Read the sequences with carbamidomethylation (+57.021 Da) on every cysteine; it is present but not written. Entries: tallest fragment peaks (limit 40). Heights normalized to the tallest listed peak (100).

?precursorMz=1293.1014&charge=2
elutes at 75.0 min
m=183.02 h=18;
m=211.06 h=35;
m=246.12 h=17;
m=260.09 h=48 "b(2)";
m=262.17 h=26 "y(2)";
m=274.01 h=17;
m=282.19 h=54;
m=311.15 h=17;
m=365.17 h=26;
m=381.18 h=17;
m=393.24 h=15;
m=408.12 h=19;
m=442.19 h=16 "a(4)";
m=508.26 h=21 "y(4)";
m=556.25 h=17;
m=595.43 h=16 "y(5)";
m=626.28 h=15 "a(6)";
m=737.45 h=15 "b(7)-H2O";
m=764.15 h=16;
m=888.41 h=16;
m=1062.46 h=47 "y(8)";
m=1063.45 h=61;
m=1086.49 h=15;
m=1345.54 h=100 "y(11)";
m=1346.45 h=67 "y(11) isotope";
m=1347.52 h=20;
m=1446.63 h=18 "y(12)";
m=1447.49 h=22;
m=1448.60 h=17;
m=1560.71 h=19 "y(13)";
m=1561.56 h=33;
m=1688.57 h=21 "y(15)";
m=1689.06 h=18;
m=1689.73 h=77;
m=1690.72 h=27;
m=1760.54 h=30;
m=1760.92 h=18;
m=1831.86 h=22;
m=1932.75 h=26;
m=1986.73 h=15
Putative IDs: {"VCLPLATAAGANTPADCCFSFVSR": "90%"}
Modified residues: only the fixed ones | Theoretical neutral mass: 2584.1873 Da | Error: +0.4 ppm | Bond coverage: 9 of 23 | Residues the ladder does not order: V1-C2, L3-A9, G10-A11, P14-D16, C17-F19, F21-V22, S23-R24

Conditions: The digestion used trypsin. The technique used to fragment the peptides was HCD. The fragment scans are low resolution (about ±0.5 m/z).